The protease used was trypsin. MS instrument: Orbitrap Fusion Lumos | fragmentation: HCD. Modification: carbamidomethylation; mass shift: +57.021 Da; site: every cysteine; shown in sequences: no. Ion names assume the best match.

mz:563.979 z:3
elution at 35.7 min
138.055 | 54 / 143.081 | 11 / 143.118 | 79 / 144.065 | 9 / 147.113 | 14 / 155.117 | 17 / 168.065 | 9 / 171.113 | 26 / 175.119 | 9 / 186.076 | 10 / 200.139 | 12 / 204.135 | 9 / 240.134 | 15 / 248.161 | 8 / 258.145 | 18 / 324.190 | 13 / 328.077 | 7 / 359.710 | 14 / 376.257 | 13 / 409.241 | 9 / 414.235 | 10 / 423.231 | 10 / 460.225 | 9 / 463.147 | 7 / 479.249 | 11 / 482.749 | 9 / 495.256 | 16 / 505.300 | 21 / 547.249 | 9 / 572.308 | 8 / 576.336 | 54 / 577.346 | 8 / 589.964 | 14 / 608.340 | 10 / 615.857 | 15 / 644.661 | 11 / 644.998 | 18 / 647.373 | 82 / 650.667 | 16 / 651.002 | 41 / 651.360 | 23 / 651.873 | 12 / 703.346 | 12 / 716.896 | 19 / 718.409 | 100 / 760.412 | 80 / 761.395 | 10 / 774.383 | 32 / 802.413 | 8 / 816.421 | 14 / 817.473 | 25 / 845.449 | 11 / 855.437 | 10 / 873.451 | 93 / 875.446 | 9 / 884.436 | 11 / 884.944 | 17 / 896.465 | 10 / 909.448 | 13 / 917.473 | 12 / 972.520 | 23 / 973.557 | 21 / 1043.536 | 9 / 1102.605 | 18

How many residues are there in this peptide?
17 residues in total.

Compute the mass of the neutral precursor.
The value is 1688.915 Da, the product of (m/z − 1.00728) and 3.

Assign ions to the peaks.
- 147.113: y1
- 248.161: y2
- 376.257: y3
- 505.300: y4
- 576.336: y5
- 647.373: y6
- 324.190: y6 2+
- 718.409: y7
- 359.710: y7 2+
- 817.473: y8
- 409.241: y8 2+
- 973.557: y10
- 1102.605: y11
- 615.857: y12 2+
- 716.896: y14 2+
- 760.412: y15 2+
- 171.113: b2
- 258.145: b3
- 460.225: b5
- 774.383: b8
- 873.451: b9
- 972.520: b10
- 240.134: b3-H2O
- 855.437: b9-H2O
- 143.118: a2
- 143.081: int AA
- 200.139: int AK
- 414.235: int KEGV

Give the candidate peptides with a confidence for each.
* GLSMAKEGVVAAAEKTK (secure, 99%)

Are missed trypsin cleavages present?
The sequence shows 2: after K6 and K15.